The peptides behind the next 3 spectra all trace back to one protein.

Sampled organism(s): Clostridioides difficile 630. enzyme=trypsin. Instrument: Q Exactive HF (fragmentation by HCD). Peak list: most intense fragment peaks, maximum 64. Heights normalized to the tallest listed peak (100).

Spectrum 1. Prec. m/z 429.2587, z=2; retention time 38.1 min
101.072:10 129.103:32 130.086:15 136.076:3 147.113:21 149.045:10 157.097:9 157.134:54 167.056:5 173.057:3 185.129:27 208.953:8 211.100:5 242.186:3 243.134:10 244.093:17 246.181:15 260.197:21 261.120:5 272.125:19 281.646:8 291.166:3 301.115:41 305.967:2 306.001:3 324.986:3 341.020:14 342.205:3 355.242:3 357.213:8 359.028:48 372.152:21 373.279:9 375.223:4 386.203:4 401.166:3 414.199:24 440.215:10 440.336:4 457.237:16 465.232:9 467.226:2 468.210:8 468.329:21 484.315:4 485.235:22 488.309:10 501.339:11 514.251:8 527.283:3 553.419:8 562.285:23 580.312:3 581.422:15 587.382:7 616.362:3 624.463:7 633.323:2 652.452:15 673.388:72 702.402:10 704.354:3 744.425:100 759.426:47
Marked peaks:
mz,ion
147.113,y1
260.197,y2
373.279,y3
501.339,y4
616.362,y5
673.388,y6
744.425,y7
185.129,b2
485.235,b5
129.103,y1-H2O
130.086,y1-NH3
242.186,y2-H2O
484.315,y4-NH3
467.226,b5-H2O
468.210,b5-NH3
580.312,b6-H2O
157.134,a2
244.093,int(AGD)
301.115,int(GDQ)
372.152,int(AGDQ)
414.199,int(GDQI)
101.072,immonium Q
Leading candidate: IAGDQILK (confidence 0.99)
Further peaks fit a co-eluting peptide: RVVLIAAPSSSGK/3 at m/z 428.93, with y3 291.166, b3 355.242, y5 465.232, b4 468.329, y6 562.285, y7 633.323, b6 652.452, y8 704.354

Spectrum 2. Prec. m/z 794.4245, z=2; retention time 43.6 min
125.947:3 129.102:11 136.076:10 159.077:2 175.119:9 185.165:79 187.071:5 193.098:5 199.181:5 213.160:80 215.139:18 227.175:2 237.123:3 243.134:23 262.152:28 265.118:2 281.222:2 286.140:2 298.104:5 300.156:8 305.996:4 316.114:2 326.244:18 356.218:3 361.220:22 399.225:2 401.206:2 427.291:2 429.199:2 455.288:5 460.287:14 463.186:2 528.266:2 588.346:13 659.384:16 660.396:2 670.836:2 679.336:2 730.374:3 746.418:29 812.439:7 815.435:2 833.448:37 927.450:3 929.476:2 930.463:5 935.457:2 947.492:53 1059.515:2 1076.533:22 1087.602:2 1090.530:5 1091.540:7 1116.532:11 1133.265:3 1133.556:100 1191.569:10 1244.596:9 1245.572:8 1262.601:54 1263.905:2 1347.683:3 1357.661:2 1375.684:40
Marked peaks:
mz,ion
175.119,y1
262.152,y2
361.220,y3
460.287,y4
588.346,y5
659.384,y6
746.418,y7
833.448,y8
947.492,y9
1076.533,y10
1133.556,y11
1262.601,y12
1375.684,y13
213.160,b2
326.244,b3
455.288,b4
815.435,y8-H2O
929.476,y9-H2O
930.463,y9-NH3
1059.515,y10-NH3
1116.532,y11-NH3
1244.596,y12-H2O
1245.572,y12-NH3
1357.661,y13-H2O
679.336,y13-H2O++
185.165,a2
427.291,a4
159.077,int(SA)
187.071,int(EG)
199.181,int(IL-CO)
215.139,int(LE-CO)
227.175,int(IL)
243.134,int(LE)
298.104,int(EGE-H2O)
300.156,int(LEG)
316.114,int(EGE)
356.218,int(ILE)
429.199,int(LEGE)
Leading candidate: VILEGENSSAQVVSR (confidence 0.90)

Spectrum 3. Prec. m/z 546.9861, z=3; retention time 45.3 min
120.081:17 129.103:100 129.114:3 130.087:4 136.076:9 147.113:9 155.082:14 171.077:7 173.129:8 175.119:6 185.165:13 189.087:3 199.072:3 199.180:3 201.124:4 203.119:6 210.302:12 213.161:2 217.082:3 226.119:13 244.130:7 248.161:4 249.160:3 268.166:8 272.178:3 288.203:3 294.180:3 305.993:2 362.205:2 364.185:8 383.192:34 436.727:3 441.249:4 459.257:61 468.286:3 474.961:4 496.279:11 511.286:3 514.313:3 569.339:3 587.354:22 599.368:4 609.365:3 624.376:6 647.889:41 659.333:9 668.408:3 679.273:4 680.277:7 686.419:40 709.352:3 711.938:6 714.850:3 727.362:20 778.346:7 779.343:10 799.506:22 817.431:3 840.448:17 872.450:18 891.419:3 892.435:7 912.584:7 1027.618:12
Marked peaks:
mz,ion
147.113,y1
248.161,y2
362.205,y3
459.257,y4
587.354,y5
294.180,y5++
686.419,y6
799.506,y7
912.584,y8
1027.618,y9
514.313,y9++
599.368,y11++
647.889,y12++
711.938,y13++
474.961,y13+++
217.082,b2
727.362,b7
364.185,b7++
840.448,b8
129.103,y1-H2O
130.087,y1-NH3
441.249,y4-H2O
569.339,y5-H2O
668.408,y6-H2O
199.072,b2-H2O
709.352,b7-H2O
189.087,a2
155.082,int(PG)
185.165,int(IV-CO)
213.161,int(IV)
244.130,int(DK)
268.166,int(PGI)
383.192,int(PGID)
496.279,int(PGIDI)
609.365,int(PGIDII)
Leading candidate: TDKPGIDIIVKPNTK (confidence 0.99)

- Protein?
  Iron-sulfur assembly protein (CD630_36070, Q181L1).

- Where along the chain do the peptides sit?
  TDKPGIDIIVKPNTK (46-60), VILEGENSSAQVVSR (202-216), IAGDQILK (277-284).

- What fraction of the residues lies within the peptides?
  38 of 305 residues; coverage 12%.